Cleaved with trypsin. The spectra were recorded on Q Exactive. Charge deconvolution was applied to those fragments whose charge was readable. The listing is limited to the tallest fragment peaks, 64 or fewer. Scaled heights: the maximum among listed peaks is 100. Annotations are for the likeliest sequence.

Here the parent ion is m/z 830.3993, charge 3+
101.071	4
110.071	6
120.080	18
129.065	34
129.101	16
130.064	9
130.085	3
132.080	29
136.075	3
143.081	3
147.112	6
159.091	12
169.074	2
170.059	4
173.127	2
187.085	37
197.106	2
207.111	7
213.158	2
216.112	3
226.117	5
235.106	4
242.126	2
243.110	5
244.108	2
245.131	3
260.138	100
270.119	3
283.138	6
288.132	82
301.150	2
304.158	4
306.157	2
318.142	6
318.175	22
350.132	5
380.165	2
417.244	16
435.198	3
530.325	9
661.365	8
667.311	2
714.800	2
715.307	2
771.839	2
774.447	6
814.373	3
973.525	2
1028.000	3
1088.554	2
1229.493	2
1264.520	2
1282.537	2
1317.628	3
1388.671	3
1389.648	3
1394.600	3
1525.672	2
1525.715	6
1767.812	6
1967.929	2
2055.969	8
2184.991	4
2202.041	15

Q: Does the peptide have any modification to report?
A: No, none to report.

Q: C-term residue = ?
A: Lysine, i.e. K.

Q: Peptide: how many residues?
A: The peptide has 22 residues.

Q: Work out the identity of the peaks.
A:
147.112: y1
318.175: y3
417.244: y4
530.325: y5
661.365: y6
774.447: y7
1088.554: y10
1317.628: y12
1388.671: y13
1525.715: y14
1767.812: y16
1967.929: y18
1028.000: y19++
2202.041: y20
288.132: b2
435.198: b3
129.101: y1-H2O
130.085: y1-NH3
301.150: y3-NH3
2184.991: y20-NH3
270.119: b2-H2O
260.138: a2
207.111: int. FS-CO
213.158: int. LV
235.106: int. FS
245.131: int. LM
380.165: int. NQH
101.071: imm Q
110.071: imm H
120.080: imm F
159.091: imm W

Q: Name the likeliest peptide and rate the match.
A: TWFSTVNQHANDDAQLMLVGNK (prob. 99%)

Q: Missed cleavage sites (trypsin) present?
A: No.